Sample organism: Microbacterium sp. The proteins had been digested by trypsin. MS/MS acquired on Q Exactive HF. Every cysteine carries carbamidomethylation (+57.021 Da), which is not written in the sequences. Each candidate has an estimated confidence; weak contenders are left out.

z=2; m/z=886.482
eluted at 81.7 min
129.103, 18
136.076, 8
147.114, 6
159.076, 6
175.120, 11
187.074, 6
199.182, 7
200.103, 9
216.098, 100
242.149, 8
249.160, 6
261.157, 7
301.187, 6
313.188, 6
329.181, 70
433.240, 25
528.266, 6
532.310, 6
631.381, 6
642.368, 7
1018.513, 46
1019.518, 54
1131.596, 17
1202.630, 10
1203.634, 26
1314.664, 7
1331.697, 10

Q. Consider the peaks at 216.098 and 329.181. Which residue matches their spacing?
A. The gap equals 113.083 and corresponds to leucine or isoleucine (L/I), which has a residue mass of 113.084.

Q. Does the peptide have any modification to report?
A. No.

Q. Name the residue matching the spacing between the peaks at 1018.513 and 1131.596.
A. The gap amounts to 113.083; the matching residue is leucine or isoleucine (L/I) at residue mass 113.084.

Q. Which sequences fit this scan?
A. TNILQAIGSGADVVTANK
Est. probability: 99%

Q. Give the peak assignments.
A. y1-18 129.10, y1 147.11, internal-QA 200.10, b2 216.10, internal-LQ 242.15, y2 261.16, a3 301.19, internal-LQA 313.19, b3 329.18, y4 433.24, y5 532.31, y6 631.38, y11 1018.51, y11 13C 1019.52, y12 1131.60, y13 1202.63

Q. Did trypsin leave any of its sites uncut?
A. Zero missed sites.

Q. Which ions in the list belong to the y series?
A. y1, y2, y4, y5, y6, y11, y12 and y13.